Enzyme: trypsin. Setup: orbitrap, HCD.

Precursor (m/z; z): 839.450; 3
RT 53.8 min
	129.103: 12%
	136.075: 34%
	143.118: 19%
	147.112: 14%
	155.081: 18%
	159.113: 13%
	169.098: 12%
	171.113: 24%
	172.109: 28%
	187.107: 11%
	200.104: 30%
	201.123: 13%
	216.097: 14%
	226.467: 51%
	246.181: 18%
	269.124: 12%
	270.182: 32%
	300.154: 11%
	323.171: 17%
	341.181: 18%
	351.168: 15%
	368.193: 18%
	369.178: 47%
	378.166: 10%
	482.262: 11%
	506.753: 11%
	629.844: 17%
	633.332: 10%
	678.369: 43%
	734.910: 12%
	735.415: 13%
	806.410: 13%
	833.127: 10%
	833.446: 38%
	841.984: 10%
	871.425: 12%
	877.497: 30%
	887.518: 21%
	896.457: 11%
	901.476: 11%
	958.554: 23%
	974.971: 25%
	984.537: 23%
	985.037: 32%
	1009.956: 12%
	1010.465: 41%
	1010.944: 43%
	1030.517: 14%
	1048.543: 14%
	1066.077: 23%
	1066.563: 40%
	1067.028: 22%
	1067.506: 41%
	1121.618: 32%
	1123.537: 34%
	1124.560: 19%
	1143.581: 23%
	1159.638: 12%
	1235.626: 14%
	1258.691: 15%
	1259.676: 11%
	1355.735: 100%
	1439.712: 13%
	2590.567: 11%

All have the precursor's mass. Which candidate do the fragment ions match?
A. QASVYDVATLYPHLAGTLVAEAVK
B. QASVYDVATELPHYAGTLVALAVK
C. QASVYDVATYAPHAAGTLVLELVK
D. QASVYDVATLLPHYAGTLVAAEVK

QASVYDVATLLPHYAGTLVAAEVK, candidate D. Ion matches (b and y): 12 for A, 8 for B, 7 for C and 15 for D.

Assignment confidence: 0.99
Peak labels: 129.10: y1-18, 136.08: immonium Y, 143.12: internal VA-28, 147.11: y1, 159.11: internal SV-28, 169.10: internal SV-18, 171.11: internal VA, 172.11: a2, 187.11: internal SV, 200.10: b2, 246.18: y2, 269.12: b3-18, 300.15: internal AEV, 368.19: b4-18, 369.18: b4-17, 378.17: internal VYD, 629.84: y12(2+), 678.37: y13(2+), 734.91: y14(2+), 735.42: y14(2+)+i, 806.41: b15-18(2+), 833.45: prec-18(3+), 841.98: y16(2+), 877.50: y17(2+), 887.52: y9, 958.55: y10, 984.54: y19(2+), 985.04: y19(2+)+i, 1030.52: b10-18, 1048.54: b10, 1066.08: y20(2+), 1121.62: y11, 1355.74: y13